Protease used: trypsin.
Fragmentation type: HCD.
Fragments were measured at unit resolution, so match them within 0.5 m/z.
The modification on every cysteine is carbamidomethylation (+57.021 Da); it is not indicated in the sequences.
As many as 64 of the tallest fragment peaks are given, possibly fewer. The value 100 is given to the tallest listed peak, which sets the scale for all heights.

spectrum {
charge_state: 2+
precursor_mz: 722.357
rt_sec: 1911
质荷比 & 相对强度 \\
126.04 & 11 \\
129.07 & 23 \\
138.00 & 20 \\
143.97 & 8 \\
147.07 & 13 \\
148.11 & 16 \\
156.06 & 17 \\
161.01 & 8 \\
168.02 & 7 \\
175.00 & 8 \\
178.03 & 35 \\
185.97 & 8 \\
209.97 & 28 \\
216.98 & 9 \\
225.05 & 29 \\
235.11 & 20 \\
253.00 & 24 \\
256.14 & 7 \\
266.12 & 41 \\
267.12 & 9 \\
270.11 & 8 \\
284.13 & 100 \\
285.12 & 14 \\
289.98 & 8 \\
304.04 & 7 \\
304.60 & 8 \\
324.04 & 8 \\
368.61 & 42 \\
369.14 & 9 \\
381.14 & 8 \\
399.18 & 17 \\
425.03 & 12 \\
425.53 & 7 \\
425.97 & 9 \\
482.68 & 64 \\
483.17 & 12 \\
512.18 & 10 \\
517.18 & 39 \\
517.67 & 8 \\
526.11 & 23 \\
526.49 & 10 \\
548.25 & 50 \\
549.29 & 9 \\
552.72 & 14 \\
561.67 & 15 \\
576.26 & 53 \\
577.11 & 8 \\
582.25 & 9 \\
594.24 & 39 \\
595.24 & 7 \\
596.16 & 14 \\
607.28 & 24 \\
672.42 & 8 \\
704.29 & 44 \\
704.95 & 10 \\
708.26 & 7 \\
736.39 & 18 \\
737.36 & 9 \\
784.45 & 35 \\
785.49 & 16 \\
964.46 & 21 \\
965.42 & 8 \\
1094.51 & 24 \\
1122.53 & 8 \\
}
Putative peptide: IRISHELDSASSE
Assignment confidence: near certain
Other possibilities: none close
Modified residues: none | Calculated monoisotopic mass: 1442.7001 Da | Share of listed intensity explained: 24% | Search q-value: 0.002 | Termini: one end was not made by the enzyme
Ion assignments:
| m/z | ion |
|---|---|
| 482.68 | b8++ |
| 368.61 | b6++ |
| 253.00 | b2-NH3 |
| 607.28 | b5 |
| 964.46 | b8 |
| 235.11 | y2 |
| 736.39 | b6 |
| 148.11 | y1 |
| 526.49 | b9++ |
| 216.98 | y2-H2O |
| 737.36 | b6 13C |
| 1122.53 | b10 |
| 965.42 | b8 13C |
| 270.11 | b2 |
| 708.26 | y7 |
| 304.04 | y3-H2O |